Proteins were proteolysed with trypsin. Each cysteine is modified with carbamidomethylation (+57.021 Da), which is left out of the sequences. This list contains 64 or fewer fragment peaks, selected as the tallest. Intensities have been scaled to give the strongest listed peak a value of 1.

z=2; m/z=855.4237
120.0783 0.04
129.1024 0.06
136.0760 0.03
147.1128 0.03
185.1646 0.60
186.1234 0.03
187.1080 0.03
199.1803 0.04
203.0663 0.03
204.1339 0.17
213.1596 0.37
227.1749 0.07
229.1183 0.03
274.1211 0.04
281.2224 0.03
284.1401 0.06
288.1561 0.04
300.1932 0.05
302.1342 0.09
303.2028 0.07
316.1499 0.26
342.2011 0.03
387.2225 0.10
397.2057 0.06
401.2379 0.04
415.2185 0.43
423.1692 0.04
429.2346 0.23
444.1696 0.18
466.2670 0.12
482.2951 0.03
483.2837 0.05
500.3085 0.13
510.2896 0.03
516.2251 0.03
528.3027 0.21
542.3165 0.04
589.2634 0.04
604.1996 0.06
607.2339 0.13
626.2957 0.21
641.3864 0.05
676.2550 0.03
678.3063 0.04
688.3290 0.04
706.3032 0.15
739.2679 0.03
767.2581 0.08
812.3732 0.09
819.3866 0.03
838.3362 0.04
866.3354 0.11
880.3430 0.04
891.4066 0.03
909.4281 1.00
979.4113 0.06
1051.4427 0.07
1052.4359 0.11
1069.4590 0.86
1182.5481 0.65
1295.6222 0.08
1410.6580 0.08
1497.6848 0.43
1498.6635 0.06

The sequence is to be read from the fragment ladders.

Neutral mass 1708.833 Da (precursor m/z 855.4237, 2+).

y ladder (C-terminus first), start = water + proton (19.018):
y1 147.1128: +128.0950 = K
y2 204.1339: +57.0211 = G
y3 303.2028: +99.0689 = V
y4 466.2670: +163.0642 = Y
y5 626.2957: +160.0287 = C(+57.02)
y6 812.3732: +186.0775 = W
y7 909.4281: +97.0549 = P
y8 1069.4590: +160.0309 = C(+57.02)
y9 1182.5481: +113.0891 = L/I
y10 1295.6222: +113.0741 = L/I
y11 1410.6580: +115.0358 = D
y12 1497.6848: +87.0268 = S
The last y ion falls 212.16 short of MH+, which corresponds to a gap (could be L/I + V, in either order)

b-ion series, N-terminus onward, starting at 1.007 (a proton):
b2 213.1596: +212.1523 = a gap (could be L/I + V, in either order)
b3 300.1932: +87.0336 = S
b4 415.2185: +115.0253 = D
b5 528.3027: +113.0842 = L/I
b6 641.3864: +113.0837 = L/I

Partial sequence: (212.1523 Da)SDLLCPWCYVGK. Any L could be I.

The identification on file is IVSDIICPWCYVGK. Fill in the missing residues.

IV accounts for the 212.1523 gap (calc. 212.152).
Calculated mass 1708.832 Da; observed 1708.833 Da.

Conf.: confident, 99%
Marked peaks:
ion	m/z
y1-H2O	129.1024
Y immonium	136.0760
y1	147.1128
a2	185.1646
y2-H2O	186.1234
y2-NH3	187.1080
int II-CO	199.1803
int SD	203.0663
y2	204.1339
b2	213.1596
int II	227.1749
int DI	229.1183
int IC	274.1211
int PW	284.1401
b3	300.1932
int VSD	302.1342
y3	303.2028
int SDI	316.1499
int DII	342.2011
a4	387.2225
b4-H2O	397.2057
b4	415.2185
int CYV	423.1692
int SDII	429.2346
int CPW	444.1696
y4	466.2670
a5	500.3085
b5-H2O	510.2896
b5	528.3027
int CPWC	604.1996
int PWCY	607.2339
y5	626.2957
b6	641.3864
int PWCYV	706.3032
y6	812.3732
y7	909.4281
y8-NH3	1052.4359
y8	1069.4590
y9	1182.5481
y10	1295.6222
y11	1410.6580
y12	1497.6848